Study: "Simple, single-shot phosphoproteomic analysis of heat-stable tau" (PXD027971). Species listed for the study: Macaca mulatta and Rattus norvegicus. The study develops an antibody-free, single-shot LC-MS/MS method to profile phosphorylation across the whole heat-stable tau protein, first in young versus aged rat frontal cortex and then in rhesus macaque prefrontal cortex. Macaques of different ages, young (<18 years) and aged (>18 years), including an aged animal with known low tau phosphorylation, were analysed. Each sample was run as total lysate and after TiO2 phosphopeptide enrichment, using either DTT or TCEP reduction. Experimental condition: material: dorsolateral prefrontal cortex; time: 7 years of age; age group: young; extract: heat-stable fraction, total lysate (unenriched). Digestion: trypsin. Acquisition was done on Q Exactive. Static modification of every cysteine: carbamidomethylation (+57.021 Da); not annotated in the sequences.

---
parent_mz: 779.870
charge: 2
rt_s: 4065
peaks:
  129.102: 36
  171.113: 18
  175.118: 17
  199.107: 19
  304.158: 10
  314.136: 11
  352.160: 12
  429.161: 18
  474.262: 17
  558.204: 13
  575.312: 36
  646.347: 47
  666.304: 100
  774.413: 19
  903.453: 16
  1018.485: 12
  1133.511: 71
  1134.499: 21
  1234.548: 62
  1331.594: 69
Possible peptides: {"GGIPTDDEQATGLER": 0.99}
Calculated mass: 1557.7271 Da
Explained intensity: 89%
Observed mass: 1557.725 Da
Cleavage: one end was not made by the enzyme
Peak annotations: internal GI = 171.113; y1 = 175.118; internal PT = 199.107; y2 = 304.158; internal PTD = 314.136; internal PTDD = 429.161; y4 = 474.262; internal PTDDE = 558.204; y5 = 575.312; y6 = 646.347; y12^2 = 666.304; y7 = 774.413; y8 = 903.453; y9 = 1018.485; y10 = 1133.511; y11 = 1234.548; y12 = 1331.594